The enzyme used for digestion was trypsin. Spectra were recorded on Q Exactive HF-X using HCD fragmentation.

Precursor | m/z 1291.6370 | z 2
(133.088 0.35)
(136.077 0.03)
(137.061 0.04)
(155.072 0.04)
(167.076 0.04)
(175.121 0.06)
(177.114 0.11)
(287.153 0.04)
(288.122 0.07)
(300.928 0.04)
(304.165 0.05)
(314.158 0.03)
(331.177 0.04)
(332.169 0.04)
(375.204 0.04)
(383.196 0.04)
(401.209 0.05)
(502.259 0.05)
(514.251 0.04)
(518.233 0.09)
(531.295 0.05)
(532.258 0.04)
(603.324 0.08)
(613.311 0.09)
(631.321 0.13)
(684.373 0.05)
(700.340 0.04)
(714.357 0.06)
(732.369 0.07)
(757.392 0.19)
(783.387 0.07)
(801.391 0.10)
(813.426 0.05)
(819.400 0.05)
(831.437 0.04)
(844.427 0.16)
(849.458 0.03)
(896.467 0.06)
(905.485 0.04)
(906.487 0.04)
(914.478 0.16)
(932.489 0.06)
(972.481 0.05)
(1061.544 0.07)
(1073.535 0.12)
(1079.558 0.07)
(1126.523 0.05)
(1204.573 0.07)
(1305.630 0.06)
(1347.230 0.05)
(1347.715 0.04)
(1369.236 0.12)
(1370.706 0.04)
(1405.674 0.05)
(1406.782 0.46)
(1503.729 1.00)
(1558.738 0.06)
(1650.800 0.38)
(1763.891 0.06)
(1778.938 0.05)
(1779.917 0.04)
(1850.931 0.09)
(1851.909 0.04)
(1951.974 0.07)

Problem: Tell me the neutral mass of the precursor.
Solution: 2581.259 Da, calculated as (m/z − 1.00728) × 2.

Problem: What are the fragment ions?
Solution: 175.12 y1; 288.12 int(TEG); 304.17 y2; 314.16 b3-H2O; 332.17 b3; 401.21 int(TEGI); 518.23 b5; 531.30 y4; 603.32 a6; 613.31 b6-H2O; 631.32 b6; 714.36 b7-H2O; 732.37 b7; 757.39 y6; 801.39 b8-H2O; 819.40 b8; 844.43 y7; 914.48 b9-H2O; 932.49 b9; 972.48 y8; 1061.54 y19^2; 1073.54 y9; 1079.56 b10; 1204.57 y10; 1305.63 y11; 1503.73 y13; 1650.80 y14; 1763.89 y15; 1850.93 y16; 1951.97 y17

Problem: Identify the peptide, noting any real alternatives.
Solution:
1. MVTEGITSLFPTTMTQSPENIER | fairly high

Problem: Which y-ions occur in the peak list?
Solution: y1, y2, y4, y6, y7, y8, y9, y10, y11, y13, y14, y15, y16, y17 and y19.

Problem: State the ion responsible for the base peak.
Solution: That's y13 at m/z 1503.729, in other words the last 13 residues (PTTMTQSPENIER), charge 1+.